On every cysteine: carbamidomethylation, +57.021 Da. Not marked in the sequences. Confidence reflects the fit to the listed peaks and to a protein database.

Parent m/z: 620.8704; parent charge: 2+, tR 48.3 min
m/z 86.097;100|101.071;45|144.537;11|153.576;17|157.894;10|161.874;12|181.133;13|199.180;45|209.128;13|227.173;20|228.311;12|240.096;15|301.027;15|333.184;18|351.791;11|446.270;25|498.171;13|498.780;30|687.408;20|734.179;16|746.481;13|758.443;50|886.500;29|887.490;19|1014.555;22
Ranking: {"ILQQAQLLASR": "secure, 99%"}
Mods: none
Elemental formula: C54H97N17O16
Theoretical neutral mass: 1239.7299 Da
Error: -3.0 ppm
Intensity explained: 68%
Cleavages seen: 6 of 10
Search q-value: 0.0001
Source protein: Tetratricopeptide repeat protein (NITMOv2_1861, A0A0K2GBD6)
Protein positions: 8-18
Measured neutral mass: 1239.726 Da
Order taken from the database: Q6-L7, A9-R11
Ions assigned: imm L/I = 86.10, imm Q = 101.07, a2 = 199.18, b2 = 227.17, y3 = 333.18, y4 = 446.27, y9-18^2 = 498.78, y6 = 687.41, y7 = 758.44, y8 = 886.50, y9 = 1014.56

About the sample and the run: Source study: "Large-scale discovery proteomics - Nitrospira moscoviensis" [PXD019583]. Taxon: Nitrospira moscoviensis. Recorded for this sample: run type: fraction series; strain: M-1; genome: NZ_CP011801.1; material: cells; medium: NOB mineral salts medium with nitrite; setting: membrane bioreactor, steady state; extract: soluble protein fraction, high pH reversed-phase fractionated; fraction: high pH fraction 7. enzyme=trypsin. Source instrument: Q Exactive.